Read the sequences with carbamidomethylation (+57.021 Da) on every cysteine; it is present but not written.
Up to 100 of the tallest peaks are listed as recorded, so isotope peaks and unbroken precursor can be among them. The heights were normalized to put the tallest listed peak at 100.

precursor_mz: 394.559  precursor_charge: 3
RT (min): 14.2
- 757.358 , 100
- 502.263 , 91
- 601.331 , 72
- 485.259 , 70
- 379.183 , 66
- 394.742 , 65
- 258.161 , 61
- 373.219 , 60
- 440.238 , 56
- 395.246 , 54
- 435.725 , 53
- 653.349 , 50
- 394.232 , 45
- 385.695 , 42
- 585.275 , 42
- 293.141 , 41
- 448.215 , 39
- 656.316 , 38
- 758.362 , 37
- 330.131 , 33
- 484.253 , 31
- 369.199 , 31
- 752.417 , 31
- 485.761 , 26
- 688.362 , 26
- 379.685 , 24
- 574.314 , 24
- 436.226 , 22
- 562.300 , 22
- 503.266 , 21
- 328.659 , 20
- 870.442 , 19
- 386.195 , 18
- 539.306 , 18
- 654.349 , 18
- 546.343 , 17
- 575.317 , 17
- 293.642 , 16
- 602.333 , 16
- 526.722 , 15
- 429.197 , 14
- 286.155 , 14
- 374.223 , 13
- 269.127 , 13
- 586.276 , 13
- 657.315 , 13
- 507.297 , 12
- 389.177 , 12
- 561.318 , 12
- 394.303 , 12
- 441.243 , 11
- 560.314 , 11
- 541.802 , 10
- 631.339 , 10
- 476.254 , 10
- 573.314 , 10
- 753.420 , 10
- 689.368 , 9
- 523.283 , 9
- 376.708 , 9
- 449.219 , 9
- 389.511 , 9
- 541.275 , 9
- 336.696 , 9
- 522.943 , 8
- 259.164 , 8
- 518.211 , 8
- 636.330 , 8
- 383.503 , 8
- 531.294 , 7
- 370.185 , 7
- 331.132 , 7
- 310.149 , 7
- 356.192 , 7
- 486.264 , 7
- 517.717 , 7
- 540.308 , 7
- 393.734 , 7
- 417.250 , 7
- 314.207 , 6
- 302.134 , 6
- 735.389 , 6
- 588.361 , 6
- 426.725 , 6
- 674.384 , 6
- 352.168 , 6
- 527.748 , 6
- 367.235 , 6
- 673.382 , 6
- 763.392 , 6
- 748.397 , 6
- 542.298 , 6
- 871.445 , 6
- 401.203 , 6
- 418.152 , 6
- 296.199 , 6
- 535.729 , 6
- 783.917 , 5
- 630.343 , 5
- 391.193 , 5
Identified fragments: y3 +SER 391.19, y4 +G 448.22, y5 +H 585.28, y5^2 293.14, y6 +A 656.32, y6^2 328.66, y7 +T 757.36, y7^2 379.18, y8 +I 870.44, y8^2 435.73, y9^2 +V 485.26, y10^2 +I 541.80, y9-H2O^2 476.25, VIT-H2O internal 296.20, TAH internal 310.15, VIT internal 314.21, y5^2 iso1 293.64, y7^2 iso1 379.69, y8^2 iso1 436.23, y4 iso1 449.22, y9^2 iso1 485.76, y9^2 iso2 486.26, y5 iso1 586.28, y6 iso1 657.32, y7 iso1 758.36, y8 iso1 871.45
Call: VIVITAHGSER
Confidence: 0.99
Monoisotopic mass: 1180.6564 Da
Explained intensity: 34%
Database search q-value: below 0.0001
Protein's organism: Myxococcus xanthus
Another precursor seems to contribute: VDDVVNVAGHR (3+), giving b3 330.13, y3 369.20, b4 429.20, y4 440.24, y5 539.31, y6 653.35, y7 752.42

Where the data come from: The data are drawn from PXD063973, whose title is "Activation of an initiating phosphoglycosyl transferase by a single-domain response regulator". Sampled organism(s): Myxococcus xanthus DK 1622. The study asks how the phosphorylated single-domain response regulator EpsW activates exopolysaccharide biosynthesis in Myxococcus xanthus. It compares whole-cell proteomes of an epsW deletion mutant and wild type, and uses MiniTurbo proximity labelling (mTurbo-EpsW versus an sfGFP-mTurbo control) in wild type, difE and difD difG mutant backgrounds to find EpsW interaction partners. Sample conditions: strain: DK1622 background; material: cells. For digestion, trypsin was used. These are HCD spectra acquired on Orbitrap Exploris 480.